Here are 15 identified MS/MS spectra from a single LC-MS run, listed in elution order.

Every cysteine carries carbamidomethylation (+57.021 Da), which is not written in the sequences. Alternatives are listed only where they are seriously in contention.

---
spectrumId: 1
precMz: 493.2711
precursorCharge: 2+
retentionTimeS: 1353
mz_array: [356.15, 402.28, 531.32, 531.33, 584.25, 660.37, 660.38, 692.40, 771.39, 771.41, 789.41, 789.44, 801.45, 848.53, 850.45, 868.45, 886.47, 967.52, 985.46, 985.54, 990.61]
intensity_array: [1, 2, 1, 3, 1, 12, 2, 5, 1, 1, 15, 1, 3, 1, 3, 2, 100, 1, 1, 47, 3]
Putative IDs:
1. VPEEEVKR, confident, 99%
Ions assigned:
int PEE	356.15
y3	402.28
y4	531.33
b5	584.25
y5	660.37
y6-H2O	771.41
y6	789.41
y7-H2O	868.45
y7	886.47
p	985.54

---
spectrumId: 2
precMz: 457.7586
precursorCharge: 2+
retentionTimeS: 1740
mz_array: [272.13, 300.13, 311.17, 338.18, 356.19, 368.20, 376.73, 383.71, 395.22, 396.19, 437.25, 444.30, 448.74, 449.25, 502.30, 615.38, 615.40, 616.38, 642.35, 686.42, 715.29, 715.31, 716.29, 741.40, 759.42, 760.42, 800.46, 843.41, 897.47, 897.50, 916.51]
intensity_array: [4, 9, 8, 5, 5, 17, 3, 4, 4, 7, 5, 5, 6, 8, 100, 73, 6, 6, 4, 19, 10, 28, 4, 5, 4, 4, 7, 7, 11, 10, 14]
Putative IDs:
1. GGNAIGAQVK, probable, 90%
Ions assigned:
b4	300.13
int GNAI	356.19
b5-NH3	396.19
y5	502.30
y6	615.38
y7	686.42
y8	800.46

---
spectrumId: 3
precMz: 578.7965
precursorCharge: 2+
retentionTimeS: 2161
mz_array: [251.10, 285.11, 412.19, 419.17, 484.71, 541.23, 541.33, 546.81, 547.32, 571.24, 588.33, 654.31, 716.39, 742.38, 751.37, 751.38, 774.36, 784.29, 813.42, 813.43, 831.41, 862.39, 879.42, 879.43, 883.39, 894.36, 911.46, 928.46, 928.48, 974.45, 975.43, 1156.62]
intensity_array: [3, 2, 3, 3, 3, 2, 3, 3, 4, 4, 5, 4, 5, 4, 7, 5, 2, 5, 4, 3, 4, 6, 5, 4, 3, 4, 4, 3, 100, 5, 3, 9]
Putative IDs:
1. EVPDQAELQK, probable, 90%
Ions assigned:
y5	588.33
int PDQAEL	654.31
y6	716.39
y7-H2O	813.42
y7	831.41
y8-NH3	911.46
y8	928.48

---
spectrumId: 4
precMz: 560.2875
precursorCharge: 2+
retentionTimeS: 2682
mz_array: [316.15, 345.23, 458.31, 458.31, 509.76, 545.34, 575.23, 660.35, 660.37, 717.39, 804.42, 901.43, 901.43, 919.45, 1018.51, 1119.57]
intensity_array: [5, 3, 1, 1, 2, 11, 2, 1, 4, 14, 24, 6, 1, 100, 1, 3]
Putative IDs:
1. TVDSGDSLLGR, confident, 99%
Ions assigned:
b3	316.15
y3	345.23
y4	458.31
y10++	509.76
y5	545.34
b6	575.23
y6	660.37
y7	717.39
y8	804.42
y9-H2O	901.43
y9	919.45
y10	1018.51

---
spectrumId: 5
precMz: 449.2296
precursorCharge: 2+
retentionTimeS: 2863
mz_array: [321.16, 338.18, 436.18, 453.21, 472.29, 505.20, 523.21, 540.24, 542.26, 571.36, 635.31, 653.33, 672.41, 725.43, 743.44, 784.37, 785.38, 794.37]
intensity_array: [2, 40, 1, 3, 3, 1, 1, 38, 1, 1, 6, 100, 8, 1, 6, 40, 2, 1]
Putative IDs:
1. LMISDYR, confident, 99%
From protein: Minor capsid protein (A0A6M4B9U3)
Location: 43-49
Ions assigned:
y2-NH3	321.16
y2	338.18
y3-NH3	436.18
y3	453.21
y4-NH3	523.21
y4	540.24
y5-H2O	635.31
y5	653.33
y6	784.37

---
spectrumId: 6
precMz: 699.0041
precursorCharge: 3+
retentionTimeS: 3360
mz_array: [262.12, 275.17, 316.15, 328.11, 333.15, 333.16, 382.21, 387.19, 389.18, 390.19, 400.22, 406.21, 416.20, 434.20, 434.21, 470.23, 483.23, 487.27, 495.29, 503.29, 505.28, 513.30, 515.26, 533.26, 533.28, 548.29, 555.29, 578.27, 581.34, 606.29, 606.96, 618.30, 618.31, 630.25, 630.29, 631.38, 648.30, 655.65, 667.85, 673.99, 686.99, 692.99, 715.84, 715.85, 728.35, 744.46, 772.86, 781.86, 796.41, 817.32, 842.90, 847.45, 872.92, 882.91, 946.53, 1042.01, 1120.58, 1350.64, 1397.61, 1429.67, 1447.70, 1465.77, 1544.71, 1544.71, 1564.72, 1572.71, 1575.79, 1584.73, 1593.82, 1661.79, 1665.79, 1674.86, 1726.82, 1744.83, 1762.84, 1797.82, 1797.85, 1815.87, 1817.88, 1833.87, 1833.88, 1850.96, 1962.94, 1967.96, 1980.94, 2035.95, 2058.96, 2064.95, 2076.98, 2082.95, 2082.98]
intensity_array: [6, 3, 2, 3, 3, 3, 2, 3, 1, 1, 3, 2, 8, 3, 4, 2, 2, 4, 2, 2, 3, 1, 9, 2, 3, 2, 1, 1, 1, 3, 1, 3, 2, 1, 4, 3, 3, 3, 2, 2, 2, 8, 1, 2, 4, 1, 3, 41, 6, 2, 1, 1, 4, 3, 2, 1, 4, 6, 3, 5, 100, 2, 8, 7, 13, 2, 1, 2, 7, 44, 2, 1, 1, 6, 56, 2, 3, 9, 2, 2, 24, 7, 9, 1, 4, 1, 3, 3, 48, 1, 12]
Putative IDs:
1. GGFATVDPDDSSSDIKLDGAK, confident, 99%
Ions assigned:
b3	262.12
y3	275.17
int TVD	316.15
int DPD	328.11
b4	333.16
int ATVD	387.19
y4	390.19
a5	406.21
b5-H2O	416.20
b5	434.21
y5	503.29
a6	505.28
b6-H2O	515.26
b6	533.28
y12++	618.31
b7-H2O	630.29
y6	631.38
b7	648.30
p-H2O+++	692.99
y14-NH3++	715.84
y7	744.46
y15-H2O++	772.86
y15++	781.86
y17-H2O++	872.92
y9	946.53
y11	1120.58
y13	1350.64
y14-H2O	1429.67
y14	1447.70
y15-H2O	1544.71
y16	1661.79
y17-H2O	1744.83
y17	1762.84
y18-H2O	1815.87
y18	1833.87
y19-H2O	1962.94
y19	1980.94

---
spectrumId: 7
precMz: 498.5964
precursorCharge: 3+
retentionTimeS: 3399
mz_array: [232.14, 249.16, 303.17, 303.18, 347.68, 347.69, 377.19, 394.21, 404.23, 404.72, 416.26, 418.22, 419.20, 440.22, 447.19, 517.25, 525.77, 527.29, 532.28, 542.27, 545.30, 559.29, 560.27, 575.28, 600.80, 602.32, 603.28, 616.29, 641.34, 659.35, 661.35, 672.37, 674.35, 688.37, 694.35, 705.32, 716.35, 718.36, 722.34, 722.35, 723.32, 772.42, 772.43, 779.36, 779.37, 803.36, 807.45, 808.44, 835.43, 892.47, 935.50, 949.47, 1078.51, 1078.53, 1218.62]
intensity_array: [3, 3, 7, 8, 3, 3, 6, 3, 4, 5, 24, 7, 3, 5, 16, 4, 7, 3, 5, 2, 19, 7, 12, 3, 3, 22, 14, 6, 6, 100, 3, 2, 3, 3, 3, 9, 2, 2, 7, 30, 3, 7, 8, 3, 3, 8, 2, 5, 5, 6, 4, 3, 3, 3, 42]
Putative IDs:
1. FKPGEYLGGELAGR, confident, 99%
Ions assigned:
y2	232.14
y3	303.18
y4	416.26
b7++	418.22
int PGEY	447.19
y5-H2O	527.29
b5-NH3	542.27
y5	545.30
b5	559.29
int PGEYL	560.27
y12-H2O++	600.80
y6	602.32
y7-H2O	641.34
y7	659.35
b6-NH3	705.32
b6	722.35
y8	772.43
b7	835.43
b8	892.47
y9	935.50
b9	949.47
b10	1078.51
y12	1218.62

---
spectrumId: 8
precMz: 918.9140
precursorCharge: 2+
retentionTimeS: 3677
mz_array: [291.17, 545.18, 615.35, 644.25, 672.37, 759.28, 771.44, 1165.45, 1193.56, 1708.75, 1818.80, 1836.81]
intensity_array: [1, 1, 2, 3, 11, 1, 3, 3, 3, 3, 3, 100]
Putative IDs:
1. GADGDEVDCFVGPNLGSK, probable, 90%
From protein: Uncharacterized protein (A0A6M4B9T0)
Location: 677-694
Ions assigned:
y3	291.17
b6	545.18
y6	615.35
b7	644.25
y7	672.37
b8	759.28
y8	771.44
b11	1165.45
y11	1193.56
y16	1708.75
p	1836.81

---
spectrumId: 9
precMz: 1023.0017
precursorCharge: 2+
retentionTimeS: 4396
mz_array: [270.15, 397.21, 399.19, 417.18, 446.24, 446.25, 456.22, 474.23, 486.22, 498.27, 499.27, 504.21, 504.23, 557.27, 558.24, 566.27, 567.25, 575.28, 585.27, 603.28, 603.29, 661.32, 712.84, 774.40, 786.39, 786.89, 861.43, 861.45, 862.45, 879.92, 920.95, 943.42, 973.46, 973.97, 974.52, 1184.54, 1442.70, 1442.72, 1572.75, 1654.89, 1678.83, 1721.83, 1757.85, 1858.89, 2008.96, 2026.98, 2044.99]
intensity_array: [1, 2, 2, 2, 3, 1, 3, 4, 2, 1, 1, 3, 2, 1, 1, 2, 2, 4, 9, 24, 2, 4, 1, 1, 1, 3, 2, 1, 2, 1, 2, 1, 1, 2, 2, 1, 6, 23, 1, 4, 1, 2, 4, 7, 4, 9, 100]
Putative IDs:
1. VSTWEPQDQLSLYTSYK, confident, 99%
Ions assigned:
b3-H2O	270.15
y3	397.21
int TWE	417.18
a4	446.24
b4-H2O	456.22
b4	474.23
y4	498.27
int STWE	504.21
a5	575.28
b5-H2O	585.27
b5	603.28
y5	661.32
y6	774.40
y13++	786.39
y7	861.43
y15-H2O++	920.95
b8	943.42
y16++	973.46
y16++ M+1	973.97
y8	974.52
b10	1184.54
y12	1442.72
y14	1757.85
y15	1858.89
p	2044.99

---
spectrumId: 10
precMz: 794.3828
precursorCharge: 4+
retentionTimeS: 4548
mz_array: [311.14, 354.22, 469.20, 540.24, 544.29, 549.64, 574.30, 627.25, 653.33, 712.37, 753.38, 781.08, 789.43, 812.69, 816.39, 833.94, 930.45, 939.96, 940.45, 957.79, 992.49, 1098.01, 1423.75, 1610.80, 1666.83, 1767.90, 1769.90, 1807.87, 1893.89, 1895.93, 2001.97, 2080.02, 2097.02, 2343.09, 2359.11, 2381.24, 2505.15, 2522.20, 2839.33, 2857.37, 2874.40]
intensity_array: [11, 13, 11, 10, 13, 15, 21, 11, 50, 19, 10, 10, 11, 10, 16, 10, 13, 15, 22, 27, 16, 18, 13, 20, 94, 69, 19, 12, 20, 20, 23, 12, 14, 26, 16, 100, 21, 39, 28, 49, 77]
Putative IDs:
1. GGGEPAAIYFDNSQTGWYLGMDKDGQLKR, probable, 90%
From protein: Tail fiber protein (A0AB39AI84)
Location: 592-620
Ions assigned:
int YF	311.14
b6	469.20
b7	540.24
y10++	574.30
b8	653.33
y12++	712.37
b9	816.39
y16-NH3++	939.96
y19-NH3++	1098.01
y12	1423.75
y14	1666.83
y15	1767.90
y16	1895.93
y18-NH3	2080.02
y18	2097.02
y20	2359.11
y21-NH3	2505.15
y21	2522.20
y25-NH3	2857.37
y25	2874.40

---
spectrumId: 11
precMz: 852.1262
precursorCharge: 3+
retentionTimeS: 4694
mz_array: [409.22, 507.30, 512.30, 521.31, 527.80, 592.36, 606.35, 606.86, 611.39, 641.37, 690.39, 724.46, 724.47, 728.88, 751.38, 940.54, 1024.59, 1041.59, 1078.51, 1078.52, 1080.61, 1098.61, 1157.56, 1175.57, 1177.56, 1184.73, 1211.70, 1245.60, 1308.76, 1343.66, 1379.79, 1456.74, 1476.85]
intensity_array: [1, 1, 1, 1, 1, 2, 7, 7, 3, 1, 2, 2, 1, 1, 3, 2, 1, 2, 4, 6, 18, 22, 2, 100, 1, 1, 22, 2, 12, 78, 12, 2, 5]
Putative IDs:
1. RLEIVLTDTGLPAPPTEGDAVAYR, probable, 90%
Ions assigned:
y3	409.22
b9-H2O++	512.30
b9++	521.31
b11++	606.35
b11++ M+1	606.86
b5	611.39
b13++	690.39
b6	724.47
y14++	728.88
y7	751.38
b8	940.54
b9-NH3	1024.59
b9	1041.59
y10	1078.52
b10-H2O	1080.61
b10	1098.61
y11-H2O	1157.56
y11	1175.57
b11	1211.70
b12	1308.76
y13	1343.66
b13	1379.79
y14	1456.74
b14	1476.85

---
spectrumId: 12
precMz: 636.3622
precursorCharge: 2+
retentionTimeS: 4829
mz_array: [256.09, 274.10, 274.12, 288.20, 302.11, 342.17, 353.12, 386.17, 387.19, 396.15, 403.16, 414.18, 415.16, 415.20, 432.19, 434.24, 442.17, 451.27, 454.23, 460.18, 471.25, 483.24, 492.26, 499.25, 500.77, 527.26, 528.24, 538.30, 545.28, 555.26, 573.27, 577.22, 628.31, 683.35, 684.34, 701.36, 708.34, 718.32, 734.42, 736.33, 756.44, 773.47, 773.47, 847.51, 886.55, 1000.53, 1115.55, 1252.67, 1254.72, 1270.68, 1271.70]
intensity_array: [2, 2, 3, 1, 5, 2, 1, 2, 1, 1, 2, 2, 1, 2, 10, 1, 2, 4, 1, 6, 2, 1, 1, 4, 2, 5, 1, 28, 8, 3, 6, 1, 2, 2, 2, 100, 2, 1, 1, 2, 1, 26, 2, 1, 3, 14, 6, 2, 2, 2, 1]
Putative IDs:
1. AGEQLPGFALLR, probable, 90%
Ions assigned:
y2	288.20
b4	386.17
a5	471.25
b5	499.25
y7-NH3	756.44
y7	773.47
y8	886.55
p	1271.70
Probably co-isolated: GTDWLYSYLR, 2+, precursor 637.32. Ions: b3 274.10, y3 451.27, b4 460.18, y4 538.30, b5 573.27, y5 701.36, b6 736.33, y7 1000.53, y8 1115.55

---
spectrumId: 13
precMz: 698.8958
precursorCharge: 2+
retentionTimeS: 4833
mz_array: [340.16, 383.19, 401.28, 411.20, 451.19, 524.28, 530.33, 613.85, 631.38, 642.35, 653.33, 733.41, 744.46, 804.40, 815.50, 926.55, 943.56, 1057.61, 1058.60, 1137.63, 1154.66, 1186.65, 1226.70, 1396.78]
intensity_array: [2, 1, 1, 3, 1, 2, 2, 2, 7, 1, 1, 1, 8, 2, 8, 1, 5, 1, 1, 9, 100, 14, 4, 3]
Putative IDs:
1. LEPNQAITELLR, confident, 99%
Ions assigned:
int PNQ	340.16
int PNQA	411.20
int PNQAI	524.28
y4	530.33
y5	631.38
y11++	642.35
b6	653.33
y6	744.46
y7	815.50
y8	943.56
y9	1057.61
y10-NH3	1137.63
y10	1154.66
p	1396.78

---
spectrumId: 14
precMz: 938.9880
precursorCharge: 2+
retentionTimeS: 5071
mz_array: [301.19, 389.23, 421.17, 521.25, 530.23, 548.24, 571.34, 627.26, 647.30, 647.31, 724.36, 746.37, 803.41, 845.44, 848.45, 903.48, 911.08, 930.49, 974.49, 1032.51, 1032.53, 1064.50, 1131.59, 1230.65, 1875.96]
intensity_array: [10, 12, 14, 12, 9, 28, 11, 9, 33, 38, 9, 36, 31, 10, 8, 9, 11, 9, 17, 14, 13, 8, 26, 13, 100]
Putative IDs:
1. VADDFVVVEVSDNVELK, probable, 90%
Ions assigned:
y3	389.23
b5-H2O	530.23
b5	548.24
b6	647.30
b7	746.37
b8	845.44
y8	903.48
b9	974.49
y9	1032.53
y10	1131.59
y11	1230.65

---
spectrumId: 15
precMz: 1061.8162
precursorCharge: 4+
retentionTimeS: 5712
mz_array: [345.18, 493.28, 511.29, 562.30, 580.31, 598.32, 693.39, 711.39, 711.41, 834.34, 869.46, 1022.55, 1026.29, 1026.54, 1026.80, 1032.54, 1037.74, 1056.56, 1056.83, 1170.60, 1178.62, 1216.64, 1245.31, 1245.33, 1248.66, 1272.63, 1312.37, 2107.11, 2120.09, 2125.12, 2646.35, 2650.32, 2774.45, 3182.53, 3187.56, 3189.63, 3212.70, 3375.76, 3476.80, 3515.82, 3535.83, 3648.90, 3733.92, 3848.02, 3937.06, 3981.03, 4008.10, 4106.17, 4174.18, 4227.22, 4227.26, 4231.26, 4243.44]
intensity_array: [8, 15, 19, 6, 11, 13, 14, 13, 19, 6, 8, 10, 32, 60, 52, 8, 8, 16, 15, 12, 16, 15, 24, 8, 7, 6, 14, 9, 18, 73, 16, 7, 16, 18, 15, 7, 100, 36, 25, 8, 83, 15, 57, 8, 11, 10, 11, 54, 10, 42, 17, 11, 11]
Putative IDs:
1. AAPASLSIGTYPELVKPSENVPPTYFSSVSPELFGHILTK, probable, 90%
Ions assigned:
b6-H2O	493.28
b6	511.29
b7-H2O	580.31
b7	598.32
b8-H2O	693.39
b8	711.41
b10	869.46
y38++++	1026.29
y38++++ M+1	1026.54
y38++++ M+2	1026.80
b11	1032.54
y32+++	1178.62
y34+++	1245.31
b21-H2O	2107.11
y19	2120.09
b21	2125.12
y24	2646.35
y25	2774.45
y29	3212.70
y30	3375.76
y31	3476.80
y32-H2O	3515.82
y34	3733.92

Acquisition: Protein digestion was performed with trypsin. Instrument of acquisition: timsTOF HT.